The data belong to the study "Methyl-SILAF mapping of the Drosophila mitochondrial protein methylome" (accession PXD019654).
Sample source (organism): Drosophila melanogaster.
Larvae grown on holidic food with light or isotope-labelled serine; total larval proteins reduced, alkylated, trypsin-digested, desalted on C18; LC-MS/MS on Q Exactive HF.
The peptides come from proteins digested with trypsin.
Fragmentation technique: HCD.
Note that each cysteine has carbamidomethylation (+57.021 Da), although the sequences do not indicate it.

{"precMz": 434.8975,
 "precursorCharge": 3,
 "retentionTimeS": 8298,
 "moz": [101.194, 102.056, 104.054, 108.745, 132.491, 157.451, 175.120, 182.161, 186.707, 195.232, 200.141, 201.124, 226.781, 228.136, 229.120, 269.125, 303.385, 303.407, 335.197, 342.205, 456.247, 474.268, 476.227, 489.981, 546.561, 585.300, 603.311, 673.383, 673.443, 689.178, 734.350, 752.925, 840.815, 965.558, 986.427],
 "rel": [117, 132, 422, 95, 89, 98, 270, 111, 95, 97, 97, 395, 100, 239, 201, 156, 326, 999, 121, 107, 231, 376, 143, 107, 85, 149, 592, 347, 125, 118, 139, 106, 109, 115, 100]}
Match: DLINIMEGLER
Probability: 0.99
Theoretical neutral mass: 1301.6649 Da
Share of listed intensity explained: 47%
Backbone bonds with an ion: 7 of 10
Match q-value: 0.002
Neutral mass: 1301.671 Da
Residues whose order the peaks leave open: D1-L2, G8-E10
Peak assignments: 603.311: y5, 104.054: imm. M, 201.124: a2, 474.268: y4, 175.120: y1, 228.136: int(IN), 456.247: b4, 229.120: b2, 585.300: y5-H2O, 734.350: y6, 102.056: imm. E, 342.205: b3, 200.141: int(IN-CO)